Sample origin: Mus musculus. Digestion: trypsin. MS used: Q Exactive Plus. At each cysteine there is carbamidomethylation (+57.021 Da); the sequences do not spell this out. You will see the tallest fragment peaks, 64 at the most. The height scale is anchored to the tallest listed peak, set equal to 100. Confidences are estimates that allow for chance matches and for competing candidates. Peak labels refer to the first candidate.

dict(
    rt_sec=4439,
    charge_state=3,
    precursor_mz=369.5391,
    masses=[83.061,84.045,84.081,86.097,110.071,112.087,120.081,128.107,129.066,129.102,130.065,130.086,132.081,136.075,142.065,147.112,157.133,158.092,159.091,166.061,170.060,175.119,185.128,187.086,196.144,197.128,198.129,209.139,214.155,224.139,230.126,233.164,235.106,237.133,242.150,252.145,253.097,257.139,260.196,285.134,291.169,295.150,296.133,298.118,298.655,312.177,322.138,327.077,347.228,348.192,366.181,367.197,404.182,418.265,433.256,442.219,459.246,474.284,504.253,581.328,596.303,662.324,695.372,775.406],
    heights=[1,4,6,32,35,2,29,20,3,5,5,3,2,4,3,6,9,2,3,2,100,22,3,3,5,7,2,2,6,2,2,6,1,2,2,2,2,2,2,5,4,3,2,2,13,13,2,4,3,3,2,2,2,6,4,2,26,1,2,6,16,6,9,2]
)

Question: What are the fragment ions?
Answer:
ion	m/z
imm K-NH3	84.081
imm L/I	86.097
imm H	110.071
imm F	120.081
y1-H2O+	129.102
y1-NH3+	130.086
imm Y	136.075
y1+	147.112
a2+	233.164
ALG internal	242.150
GTH internal	296.133
y3+	367.197
y4+	504.253
y6+	662.324
y7+	775.406

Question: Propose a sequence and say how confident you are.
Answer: FLALGTHYGK, 0.99

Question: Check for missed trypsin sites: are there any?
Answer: None present.

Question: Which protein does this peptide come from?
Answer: Vacuolar protein sorting-associated protein 41 homolog (Vps41, Q5KU39), residues 56 to 65.